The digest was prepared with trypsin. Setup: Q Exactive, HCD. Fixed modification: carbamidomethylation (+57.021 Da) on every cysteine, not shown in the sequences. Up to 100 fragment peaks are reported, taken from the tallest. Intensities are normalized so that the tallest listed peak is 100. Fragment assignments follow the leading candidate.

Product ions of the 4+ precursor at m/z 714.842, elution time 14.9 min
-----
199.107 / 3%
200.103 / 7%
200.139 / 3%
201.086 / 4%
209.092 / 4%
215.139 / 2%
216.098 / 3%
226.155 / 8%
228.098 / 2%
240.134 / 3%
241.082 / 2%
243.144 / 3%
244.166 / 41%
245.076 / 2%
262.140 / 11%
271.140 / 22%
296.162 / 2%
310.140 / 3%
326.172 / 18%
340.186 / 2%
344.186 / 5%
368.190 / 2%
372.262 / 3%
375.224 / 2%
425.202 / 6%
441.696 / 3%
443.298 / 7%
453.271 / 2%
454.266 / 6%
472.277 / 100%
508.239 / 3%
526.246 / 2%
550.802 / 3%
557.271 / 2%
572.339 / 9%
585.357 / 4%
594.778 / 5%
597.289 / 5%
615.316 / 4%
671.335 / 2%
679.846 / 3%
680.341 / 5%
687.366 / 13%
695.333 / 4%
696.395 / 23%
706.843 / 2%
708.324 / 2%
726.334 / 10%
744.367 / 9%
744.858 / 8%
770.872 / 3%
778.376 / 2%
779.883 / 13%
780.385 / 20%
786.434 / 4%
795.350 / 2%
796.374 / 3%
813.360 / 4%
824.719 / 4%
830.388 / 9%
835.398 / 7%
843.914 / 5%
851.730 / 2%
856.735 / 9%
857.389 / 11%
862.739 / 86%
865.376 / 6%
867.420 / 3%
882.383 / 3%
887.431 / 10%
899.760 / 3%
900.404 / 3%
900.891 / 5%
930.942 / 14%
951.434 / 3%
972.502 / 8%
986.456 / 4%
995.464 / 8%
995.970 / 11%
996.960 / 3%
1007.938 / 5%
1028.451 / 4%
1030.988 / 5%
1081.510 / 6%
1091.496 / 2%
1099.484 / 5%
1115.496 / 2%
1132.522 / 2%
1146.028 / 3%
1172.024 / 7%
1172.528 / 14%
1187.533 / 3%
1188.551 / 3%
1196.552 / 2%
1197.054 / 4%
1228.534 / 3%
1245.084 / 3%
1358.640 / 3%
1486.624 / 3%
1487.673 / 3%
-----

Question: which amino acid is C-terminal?
Lysine [K].

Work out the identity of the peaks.
244.166 = y2 +PK | 372.262 = y3 +K | 443.298 = y4 +A | 572.339 = y5 +E | 687.366 = y6 +D | 344.186 = y6²⁺ | 786.434 = y7 +V | 972.502 = y9 +DA | 550.802 = y10²⁺ +K | 615.316 = y11²⁺ +E | 679.846 = y12²⁺ +E | 744.367 = y13²⁺ +E | 779.883 = y14²⁺ +A | 843.914 = y15²⁺ +Q | 887.431 = y16²⁺ +S | 930.942 = y17²⁺ +S | 995.464 = y18²⁺ +E | 1030.988 = y19²⁺ +A | 1081.510 = y20²⁺ +T | 1146.028 = y21²⁺ +E | 1196.552 = y22²⁺ +T | 1245.084 = y23²⁺ +P | 830.388 = y23³⁺ | 862.739 = y24³⁺ +P | 271.140 = b3 +AAQ | 368.190 = b4 +P | 695.333 = b7 +PTE | 796.374 = b8 +T | 867.420 = b9 +A | 226.155 = y2-H2O | 671.335 = y12-NH3²⁺ | 770.872 = y14-H2O²⁺ | 835.398 = y15-NH3²⁺ | 986.456 = y18-H2O²⁺ | 1187.533 = y22-H2O²⁺ | 778.376 = b8-H2O | 243.144 = a3 | 199.107 = PT internal | 200.103 = AQ internal | 200.139 = AK internal | 201.086 = AE internal | 216.098 = SQ internal | 245.076 = DE internal | 296.162 = PPT internal | 425.202 = PPTE internal | 526.246 = PPTET internal | 597.289 = PPTETA internal | 780.385 = y14²⁺ isotope | 995.970 = y18²⁺ isotope | 1197.054 = y22²⁺ isotope

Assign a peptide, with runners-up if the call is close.
AAQPPTETAESSQAEEEKDAVDEAKPK
P(correct): 0.99